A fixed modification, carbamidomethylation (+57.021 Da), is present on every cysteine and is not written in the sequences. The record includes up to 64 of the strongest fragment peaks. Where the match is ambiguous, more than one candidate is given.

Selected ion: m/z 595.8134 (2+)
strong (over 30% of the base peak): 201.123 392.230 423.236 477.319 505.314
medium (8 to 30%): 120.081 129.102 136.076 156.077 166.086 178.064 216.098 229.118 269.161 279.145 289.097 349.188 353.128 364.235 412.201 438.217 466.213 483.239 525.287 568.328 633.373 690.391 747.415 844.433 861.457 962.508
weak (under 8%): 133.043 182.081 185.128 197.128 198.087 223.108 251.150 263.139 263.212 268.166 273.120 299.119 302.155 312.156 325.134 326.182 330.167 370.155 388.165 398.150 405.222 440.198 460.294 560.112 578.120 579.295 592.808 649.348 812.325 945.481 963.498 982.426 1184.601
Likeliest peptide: DLTNGGPLPGLH [99%]
PTMs: none; Elemental formula: C52H83N15O17; Calculated mass: 1189.6091 Da; Explained intensity: 45%; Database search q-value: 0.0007; Protein match: Diacylglycerol kinase theta (DGKQ, P52824); Taxon: Homo sapiens; Specificity: one end was not made by the enzyme; Residues whose order the peaks leave open: D1-L2, P7-L8
Identified fragments:
156.077  y1+
198.087  internal-TN-H2O
201.123  a2+
216.098  internal-TN
229.118  b2+
251.150  y2-H2O+
268.166  internal-GPL
269.161  y2+
273.120  internal-TNG
312.156  b3-H2O+
326.182  y3+
330.167  b3+
405.222  y4-H2O+
423.236  y4+
633.373  y6+
690.391  y7+
747.415  y8+
844.433  y9-NH3+
861.457  y9+
945.481  y10-NH3+
962.508  y10+

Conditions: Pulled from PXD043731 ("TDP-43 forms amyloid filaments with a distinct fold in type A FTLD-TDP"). Organism: Homo sapiens. Digestion protease: chymotrypsin. Instrument: Orbitrap Eclipse; fragmentation: HCD.